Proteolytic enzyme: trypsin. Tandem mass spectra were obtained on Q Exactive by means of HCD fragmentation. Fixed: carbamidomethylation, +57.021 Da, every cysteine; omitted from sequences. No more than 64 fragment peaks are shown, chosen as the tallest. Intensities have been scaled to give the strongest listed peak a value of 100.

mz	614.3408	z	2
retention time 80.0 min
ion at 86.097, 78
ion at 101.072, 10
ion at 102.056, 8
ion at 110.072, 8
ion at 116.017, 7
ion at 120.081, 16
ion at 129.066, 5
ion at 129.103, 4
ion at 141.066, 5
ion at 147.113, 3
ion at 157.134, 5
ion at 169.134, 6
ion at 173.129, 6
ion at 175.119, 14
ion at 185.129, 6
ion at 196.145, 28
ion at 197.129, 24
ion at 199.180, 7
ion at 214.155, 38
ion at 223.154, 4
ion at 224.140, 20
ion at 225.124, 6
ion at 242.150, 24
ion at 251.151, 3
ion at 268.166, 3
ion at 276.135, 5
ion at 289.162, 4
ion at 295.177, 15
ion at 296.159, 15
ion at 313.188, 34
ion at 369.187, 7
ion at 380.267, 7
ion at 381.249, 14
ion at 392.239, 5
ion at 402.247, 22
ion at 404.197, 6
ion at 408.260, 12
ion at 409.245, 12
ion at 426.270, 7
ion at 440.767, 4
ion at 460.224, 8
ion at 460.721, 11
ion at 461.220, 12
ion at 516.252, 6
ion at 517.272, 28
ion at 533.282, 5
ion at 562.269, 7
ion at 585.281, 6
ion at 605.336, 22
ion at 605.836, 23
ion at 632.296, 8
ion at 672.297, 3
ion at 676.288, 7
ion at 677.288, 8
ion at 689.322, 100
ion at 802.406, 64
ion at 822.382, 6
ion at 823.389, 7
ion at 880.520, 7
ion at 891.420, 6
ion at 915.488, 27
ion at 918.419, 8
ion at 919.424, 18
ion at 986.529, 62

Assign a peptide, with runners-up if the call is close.
1. QLALIGDDINR, 99%

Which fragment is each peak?
Imm-L/I 86.097, a1 101.072, LA-CO internal 157.134, y1 175.119, LA internal 185.129, a2 214.155, b2-H2O 224.140, b2-NH3 225.124, b2 242.150, y2 289.162, b3-H2O 295.177, b3-NH3 296.159, b3 313.188, y3 402.247, b4-H2O 408.260, b4-NH3 409.245, b4 426.270, y4 517.272, prec-H2O(2+) 605.336, prec-H2O(2+) isotope 605.836, y5 632.296, y6-NH3 672.297, y6 689.322, y7 802.406, y8 915.488, y9 986.529

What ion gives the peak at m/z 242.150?
The peak at m/z 242.150 belongs to b2, i.e. the first 2 residues (QL), charge 1+.

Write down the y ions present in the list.
y1, y2, y3, y4, y5, y6, y7, y8 and y9.